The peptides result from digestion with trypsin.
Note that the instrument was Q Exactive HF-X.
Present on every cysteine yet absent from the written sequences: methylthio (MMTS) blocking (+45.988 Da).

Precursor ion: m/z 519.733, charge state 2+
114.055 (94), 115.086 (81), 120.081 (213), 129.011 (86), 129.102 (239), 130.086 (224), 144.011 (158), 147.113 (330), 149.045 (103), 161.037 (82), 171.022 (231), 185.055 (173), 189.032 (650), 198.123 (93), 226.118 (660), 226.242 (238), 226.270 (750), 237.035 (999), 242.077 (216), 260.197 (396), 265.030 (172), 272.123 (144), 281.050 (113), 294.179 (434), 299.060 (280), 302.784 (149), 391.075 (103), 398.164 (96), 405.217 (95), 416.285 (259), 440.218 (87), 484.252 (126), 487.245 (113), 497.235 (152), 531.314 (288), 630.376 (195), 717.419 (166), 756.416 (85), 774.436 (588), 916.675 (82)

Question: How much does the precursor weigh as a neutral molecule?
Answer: 1037.451 Da, i.e. (m/z − 1.00728) × 2.

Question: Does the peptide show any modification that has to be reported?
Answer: No modifications to list.

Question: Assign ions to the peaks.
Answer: {"y1 +K": 147.113, "y2 +I": 260.197, "y4 +GV": 416.285, "y5 +D": 531.314, "y6 +V": 630.376, "y7 +S": 717.419, "y8 +G": 774.436, "b2 +DC": 265.030, "y1-18": 129.102, "y1-17": 130.086, "y8-18": 756.416, "b4-18": 391.075, "a2": 237.035, "internal VDG": 272.123}

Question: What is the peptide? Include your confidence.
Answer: DCGSVDGVIK (prob. 0.99)

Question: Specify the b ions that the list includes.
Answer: b2.

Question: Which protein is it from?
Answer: NPC intracellular cholesterol transporter 2 (NPC2, P61916), residues 26 to 35.